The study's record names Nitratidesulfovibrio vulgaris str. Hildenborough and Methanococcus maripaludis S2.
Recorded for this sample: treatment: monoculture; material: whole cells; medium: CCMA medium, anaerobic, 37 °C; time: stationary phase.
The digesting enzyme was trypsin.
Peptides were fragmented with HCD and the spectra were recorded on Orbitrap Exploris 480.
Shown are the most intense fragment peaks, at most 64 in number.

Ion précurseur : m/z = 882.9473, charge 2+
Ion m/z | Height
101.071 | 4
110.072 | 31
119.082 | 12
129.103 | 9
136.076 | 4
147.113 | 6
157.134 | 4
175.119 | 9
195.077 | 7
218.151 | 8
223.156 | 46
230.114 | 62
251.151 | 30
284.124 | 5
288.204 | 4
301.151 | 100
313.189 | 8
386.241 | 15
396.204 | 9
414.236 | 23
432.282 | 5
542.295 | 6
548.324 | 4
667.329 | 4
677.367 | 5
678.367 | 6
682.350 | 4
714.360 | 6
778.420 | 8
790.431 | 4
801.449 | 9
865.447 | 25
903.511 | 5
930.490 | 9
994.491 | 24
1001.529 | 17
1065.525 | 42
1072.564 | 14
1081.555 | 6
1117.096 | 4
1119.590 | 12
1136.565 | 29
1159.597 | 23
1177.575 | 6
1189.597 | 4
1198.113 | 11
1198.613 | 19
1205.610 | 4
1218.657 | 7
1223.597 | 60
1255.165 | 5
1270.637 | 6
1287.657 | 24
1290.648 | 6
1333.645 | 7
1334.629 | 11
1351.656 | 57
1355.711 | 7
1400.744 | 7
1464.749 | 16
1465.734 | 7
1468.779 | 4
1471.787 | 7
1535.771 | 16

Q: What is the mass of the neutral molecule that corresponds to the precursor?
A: 1763.880 Da, which is the difference m/z − 1.00728 multiplied by 2.

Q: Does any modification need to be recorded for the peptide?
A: Yes. Modification(s): oxidation on M13.

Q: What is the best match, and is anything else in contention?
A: {"TQAIQSAAESTEM[Oxidation]LLR": "99%"}

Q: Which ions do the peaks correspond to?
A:
m/z 101.07: imm(Q)
m/z 175.12: y1
m/z 230.11: b2
m/z 284.12: b3-NH3
m/z 288.20: y2
m/z 301.15: b3
m/z 313.19: internal QAI
m/z 386.24: a4
m/z 414.24: b4
m/z 542.30: b5
m/z 548.32: y4
m/z 667.33: y12-H2O^2
m/z 677.37: y5
m/z 682.35: b7-H2O
m/z 778.42: y6
m/z 801.45: y7-CH4SO
m/z 865.45: y7
m/z 930.49: y8-CH4SO
m/z 994.49: y8
m/z 1001.53: y9-CH4SO
m/z 1065.53: y9
m/z 1072.56: y10-CH4SO
m/z 1136.57: y10
m/z 1159.60: y11-CH4SO
m/z 1223.60: y11
m/z 1287.66: y12-CH4SO
m/z 1333.65: y12-H2O
m/z 1334.63: y12-NH3
m/z 1351.66: y12
m/z 1400.74: y13-CH4SO
m/z 1464.75: y13
m/z 1471.79: y14-CH4SO
m/z 1535.77: y14

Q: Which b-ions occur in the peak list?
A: b2, b3, b4 and b5.

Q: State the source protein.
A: Thermosome subunit (H0S71_04300, A0A7J9S155, Methanococcus maripaludis), residues 496 to 511; the same sequence is also encoded elsewhere (other genes: 3).

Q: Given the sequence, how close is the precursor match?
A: Theoretical m/z = 882.9435, thus error = +4.4 ppm.

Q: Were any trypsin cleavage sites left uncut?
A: Missed cleavages: none.